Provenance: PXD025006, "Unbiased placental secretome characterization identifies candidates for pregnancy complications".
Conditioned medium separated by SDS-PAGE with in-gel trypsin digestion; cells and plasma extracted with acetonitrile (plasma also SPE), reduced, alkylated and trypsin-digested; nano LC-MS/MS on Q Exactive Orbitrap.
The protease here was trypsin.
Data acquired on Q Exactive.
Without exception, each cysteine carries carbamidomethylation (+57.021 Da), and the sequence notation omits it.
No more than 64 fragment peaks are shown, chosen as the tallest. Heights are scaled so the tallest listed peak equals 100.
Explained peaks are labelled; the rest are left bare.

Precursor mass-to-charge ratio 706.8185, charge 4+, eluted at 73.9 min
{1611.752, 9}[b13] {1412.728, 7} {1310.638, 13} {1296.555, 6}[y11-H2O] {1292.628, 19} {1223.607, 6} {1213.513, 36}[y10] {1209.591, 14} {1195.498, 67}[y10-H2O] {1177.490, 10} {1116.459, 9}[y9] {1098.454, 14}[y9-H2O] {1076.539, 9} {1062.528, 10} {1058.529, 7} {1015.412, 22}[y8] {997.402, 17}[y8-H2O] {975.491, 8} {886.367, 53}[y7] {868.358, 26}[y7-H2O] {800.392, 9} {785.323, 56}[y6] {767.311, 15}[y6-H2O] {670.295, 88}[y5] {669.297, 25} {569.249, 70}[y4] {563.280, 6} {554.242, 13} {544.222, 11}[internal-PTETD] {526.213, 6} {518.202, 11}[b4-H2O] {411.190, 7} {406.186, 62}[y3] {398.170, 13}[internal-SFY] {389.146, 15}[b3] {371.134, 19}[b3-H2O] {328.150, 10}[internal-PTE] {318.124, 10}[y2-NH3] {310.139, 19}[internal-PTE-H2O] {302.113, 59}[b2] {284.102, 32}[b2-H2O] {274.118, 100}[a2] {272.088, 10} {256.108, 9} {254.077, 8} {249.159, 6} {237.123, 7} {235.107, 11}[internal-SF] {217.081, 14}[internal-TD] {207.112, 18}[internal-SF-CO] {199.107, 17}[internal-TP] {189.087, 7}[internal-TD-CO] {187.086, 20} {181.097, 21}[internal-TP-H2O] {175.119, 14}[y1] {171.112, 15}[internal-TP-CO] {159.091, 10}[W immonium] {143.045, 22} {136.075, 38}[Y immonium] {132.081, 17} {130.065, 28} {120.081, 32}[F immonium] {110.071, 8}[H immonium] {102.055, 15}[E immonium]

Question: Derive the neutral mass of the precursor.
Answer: Neutral mass: 2823.245 Da; formula: (m/z − 1.00728) × 4.

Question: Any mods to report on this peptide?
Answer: None to report.

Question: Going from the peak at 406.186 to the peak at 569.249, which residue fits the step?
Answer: It works out to 163.063, which fits tyrosine (Y) (residue mass 163.063).

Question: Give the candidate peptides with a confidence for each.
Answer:
* DWSFYILAHTEFTPTETDTYACR (confidence 99%)

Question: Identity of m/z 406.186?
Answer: At m/z 406.186 the ion is y3, which denotes the last 3 residues (ACR), charge 1+.

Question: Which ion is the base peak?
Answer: m/z: 274.118 | Ion: a2 | Description: the first 2 residues (DW), charge 1+, minus CO